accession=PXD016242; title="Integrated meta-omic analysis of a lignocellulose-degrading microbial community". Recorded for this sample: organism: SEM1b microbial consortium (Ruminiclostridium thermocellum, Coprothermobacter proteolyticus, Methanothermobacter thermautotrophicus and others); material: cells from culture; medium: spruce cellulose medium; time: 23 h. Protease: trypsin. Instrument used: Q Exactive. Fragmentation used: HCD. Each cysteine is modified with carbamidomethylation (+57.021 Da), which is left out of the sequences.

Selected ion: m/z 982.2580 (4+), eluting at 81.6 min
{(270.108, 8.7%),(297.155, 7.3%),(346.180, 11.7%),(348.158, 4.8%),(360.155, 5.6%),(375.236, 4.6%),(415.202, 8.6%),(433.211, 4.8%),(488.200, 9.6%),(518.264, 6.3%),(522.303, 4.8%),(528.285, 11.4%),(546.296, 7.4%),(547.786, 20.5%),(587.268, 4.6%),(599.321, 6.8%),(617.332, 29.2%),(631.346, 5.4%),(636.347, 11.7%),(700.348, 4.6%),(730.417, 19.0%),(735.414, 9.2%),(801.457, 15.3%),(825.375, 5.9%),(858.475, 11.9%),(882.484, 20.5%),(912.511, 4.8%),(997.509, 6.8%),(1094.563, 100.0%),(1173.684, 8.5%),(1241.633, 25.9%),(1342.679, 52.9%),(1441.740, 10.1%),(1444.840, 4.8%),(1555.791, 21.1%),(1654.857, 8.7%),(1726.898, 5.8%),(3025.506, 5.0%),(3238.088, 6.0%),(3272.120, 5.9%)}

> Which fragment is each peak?
375.236 y3 +LSR; 522.303 y4 +F; 636.347 y5 +N; 735.414 y6 +V; 882.484 y7 +F; 997.509 y8 +D; 1094.563 y9 +P; 547.786 y9 2+; 1241.633 y10 +F; 1441.740 y12 +VT; 1555.791 y13 +N; 1654.857 y14 +V; 346.180 b3 +VVM[Oxidation]; 433.211 b4 +S; 546.296 b5 +L; 617.332 b6 +A; 730.417 b7 +I; 801.457 b8 +A; 858.475 b9 +G; 415.202 b4-H2O; 528.285 b5-H2O; 599.321 b6-H2O; 348.158 int. M[Oxidation]SL; 360.155 int. FPD

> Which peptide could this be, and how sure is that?
VVM[Oxidation]SLAIAGLNAEGETVIDTAEAVNVTFPDFVNFLSR (confidence 0.99)

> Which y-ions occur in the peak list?
y3, y4, y5, y6, y7, y8, y9, y10, y12, y13 and y14.

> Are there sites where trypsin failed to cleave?
No missed cleavages.

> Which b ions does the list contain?
b3, b4, b5, b6, b7, b8 and b9.